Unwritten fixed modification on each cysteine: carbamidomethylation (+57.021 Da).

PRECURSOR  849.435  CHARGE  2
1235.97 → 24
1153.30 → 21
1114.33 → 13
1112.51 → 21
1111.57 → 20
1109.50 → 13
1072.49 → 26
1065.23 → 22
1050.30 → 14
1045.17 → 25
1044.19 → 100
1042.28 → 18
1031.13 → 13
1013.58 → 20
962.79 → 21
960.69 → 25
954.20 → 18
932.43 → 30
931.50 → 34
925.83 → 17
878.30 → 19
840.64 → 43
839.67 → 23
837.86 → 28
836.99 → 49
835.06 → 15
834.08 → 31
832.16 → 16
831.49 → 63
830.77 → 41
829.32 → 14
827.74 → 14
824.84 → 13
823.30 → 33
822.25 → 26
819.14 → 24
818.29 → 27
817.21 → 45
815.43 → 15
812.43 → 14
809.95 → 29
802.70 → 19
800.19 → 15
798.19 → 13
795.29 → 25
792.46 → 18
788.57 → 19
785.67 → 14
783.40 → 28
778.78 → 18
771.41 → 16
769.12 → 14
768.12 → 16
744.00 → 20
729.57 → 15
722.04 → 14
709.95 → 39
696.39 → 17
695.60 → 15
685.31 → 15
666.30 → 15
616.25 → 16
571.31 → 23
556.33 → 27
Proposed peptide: FSDLYTLEIASVDPK
Certainty: 90%
Theoretical neutral mass: 1696.8560 Da | Matched intensity: 3% | Cleavages seen: 2 of 14 | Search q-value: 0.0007 | Protein match: Signal peptidase complex subunit 2 (KP509_37G034000, A0A8T2Q7N3) | Species: Ceratopteris richardii | Observed mass: 1696.855 Da | Order taken from the database: F1-L4, Y5-E8, I9-K15
Fragment assignments: 1235.97: y11, 729.57: y7

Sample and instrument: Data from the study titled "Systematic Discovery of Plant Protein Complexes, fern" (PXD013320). Material from Ceratopteris richardii was analysed. The sample: run type: fraction series; material: frond extract; extract: native extract, size exclusion chromatography. Protease used: trypsin. Tandem mass spectra were obtained on Orbitrap Fusion. Fragment masses are of low resolution, good to about 0.5 m/z.